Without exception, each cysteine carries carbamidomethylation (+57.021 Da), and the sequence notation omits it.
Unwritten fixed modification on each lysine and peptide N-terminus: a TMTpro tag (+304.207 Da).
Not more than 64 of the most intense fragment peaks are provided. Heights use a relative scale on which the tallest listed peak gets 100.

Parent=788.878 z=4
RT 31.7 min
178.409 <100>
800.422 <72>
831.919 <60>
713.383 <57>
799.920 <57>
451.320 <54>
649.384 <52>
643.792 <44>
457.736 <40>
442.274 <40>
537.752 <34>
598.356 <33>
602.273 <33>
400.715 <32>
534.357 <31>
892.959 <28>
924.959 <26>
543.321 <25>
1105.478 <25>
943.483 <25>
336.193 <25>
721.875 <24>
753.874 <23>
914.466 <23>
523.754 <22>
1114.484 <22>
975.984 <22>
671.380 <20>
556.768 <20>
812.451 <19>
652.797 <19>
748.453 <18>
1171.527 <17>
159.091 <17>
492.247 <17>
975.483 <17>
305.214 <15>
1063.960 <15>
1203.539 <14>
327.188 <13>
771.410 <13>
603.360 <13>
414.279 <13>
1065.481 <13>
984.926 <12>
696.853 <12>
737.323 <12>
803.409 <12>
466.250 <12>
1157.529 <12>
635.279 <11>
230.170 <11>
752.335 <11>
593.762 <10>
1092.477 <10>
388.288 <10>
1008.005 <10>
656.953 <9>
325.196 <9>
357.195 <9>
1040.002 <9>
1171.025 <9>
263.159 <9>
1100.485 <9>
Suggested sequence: HTQENCETWGVNGETGTLVDM[Oxidation]K and a sodium ion in place of a proton (+21.982 Da), position not fixed by the fragments
Match probability: 0.90
Neutral mass: 3151.483 Da
Annotated peaks:
178.409 <100> unknown
800.422 <72> b4
831.919 <60> y13²⁺
713.383 <57> y3
799.920 <57> y13-CH4SO²⁺
451.320 <54> y1
649.384 <52> y3-CH4SO
643.792 <44> b8-H2O²⁺
457.736 <40> b5²⁺
442.274 <40> b1
537.752 <34> b6²⁺
598.356 <33> y2
602.273 <33> b7²⁺
400.715 <32> b4²⁺
534.357 <31> y2-CH4SO
892.959 <28> y14-CH4SO²⁺
924.959 <26> y14²⁺
543.321 <25> b2
1105.478 <25> b17-H2O²⁺
943.483 <25> y15-CH4SO²⁺
336.193 <25> b3²⁺
721.875 <24> y11-CH4SO²⁺
753.874 <23> y11²⁺
914.466 <23> b5
523.754 <22> unknown
1114.484 <22> b17²⁺
975.984 <22> y15²⁺ iso1
671.380 <20> b3
556.768 <20> unknown
812.451 <19> y4
652.797 <19> b8²⁺
748.453 <18> y4-CH4SO
1171.527 <17> b18²⁺ iso1
159.091 <17> Imm-W
492.247 <17> unknown
975.483 <17> y15²⁺
305.214 <15> tag ion
1063.960 <15> b16²⁺
1203.539 <14> b7
327.188 <13> b3-H2O²⁺
771.410 <13> y12-CH4SO²⁺
603.360 <13> unknown
414.279 <13> a1
1065.481 <13> unknown
984.926 <12> b14²⁺
696.853 <12> y10²⁺
737.323 <12> b9-NH3²⁺
803.409 <12> y12²⁺
466.250 <12> unknown
1157.529 <12> unknown
635.279 <11> unknown
230.170 <11> unknown
752.335 <11> unknown
593.762 <10> b7-NH3²⁺
1092.477 <10> unknown
388.288 <10> unknown
1008.005 <10> y16-CH4SO²⁺
656.953 <9> unknown
325.196 <9> y3-CH4SO²⁺
357.195 <9> y3²⁺
1040.002 <9> y16²⁺
1171.025 <9> b18²⁺
263.159 <9> b2-H2O²⁺
1100.485 <9> unknown

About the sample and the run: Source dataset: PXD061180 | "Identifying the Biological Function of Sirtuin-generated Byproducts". Source organism: Homo sapiens. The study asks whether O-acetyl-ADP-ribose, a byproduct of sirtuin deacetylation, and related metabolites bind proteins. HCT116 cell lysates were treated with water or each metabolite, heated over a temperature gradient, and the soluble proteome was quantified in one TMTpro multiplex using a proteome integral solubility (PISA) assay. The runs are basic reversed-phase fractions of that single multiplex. Conditions of this sample: strain: HCT116; material: cell lysate; extract: soluble fraction after 48-58 °C heat gradient; multiplexed treatments: water control, O-acetyl-ADP-ribose, ADP-ribose, nicotinamide, NAD, AMP (1 mM each). The peptides come from proteins digested with trypsin. The instrument was Orbitrap Fusion Lumos, and the fragmentation method was HCD.